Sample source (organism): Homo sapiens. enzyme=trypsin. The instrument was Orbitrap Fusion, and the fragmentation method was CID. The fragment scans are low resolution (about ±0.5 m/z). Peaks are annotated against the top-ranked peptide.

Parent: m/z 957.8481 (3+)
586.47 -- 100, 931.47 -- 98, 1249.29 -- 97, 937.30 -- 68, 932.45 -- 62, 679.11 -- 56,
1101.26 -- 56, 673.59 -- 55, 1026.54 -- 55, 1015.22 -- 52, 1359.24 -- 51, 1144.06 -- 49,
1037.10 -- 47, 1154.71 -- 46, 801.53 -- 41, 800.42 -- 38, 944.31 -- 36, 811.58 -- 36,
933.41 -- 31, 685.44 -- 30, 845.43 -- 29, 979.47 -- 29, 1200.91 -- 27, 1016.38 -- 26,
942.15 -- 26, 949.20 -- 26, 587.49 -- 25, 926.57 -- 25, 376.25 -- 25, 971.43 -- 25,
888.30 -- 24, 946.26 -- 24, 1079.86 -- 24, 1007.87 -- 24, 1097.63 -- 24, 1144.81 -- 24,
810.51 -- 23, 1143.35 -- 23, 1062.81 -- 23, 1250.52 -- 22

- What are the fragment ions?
  376.25 y1+ +K(tmt), 586.47 y3+ +PL, 673.59 y4+ +S, 810.51 y5+ +H, 1026.54 y7+ +SE, 1097.63 y8+ +A, 1154.71 y9+ +G, 971.43 y16++, 1101.26 y18++ +EM, 1200.91 y20++ +AQ, 800.42 b5+, 931.47 b6+ +M, 888.30 b14++, 1144.06 b19++, 587.49 y3+ isotope, 932.45 b6+ isotope

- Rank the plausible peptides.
  (tmt)-LEAQEMPSQLFTLGASEHSPLK(tmt) (confidence 0.99)

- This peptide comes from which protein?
  Nectin-2 (NECTIN2, Q92692), residues 415 to 436.

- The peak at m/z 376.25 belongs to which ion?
  At m/z 376.25 the ion is y1+, which denotes the last residue (K), charge 1+.

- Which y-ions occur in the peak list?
  y1, y3, y4, y5, y7, y8, y9, y16, y18 and y20.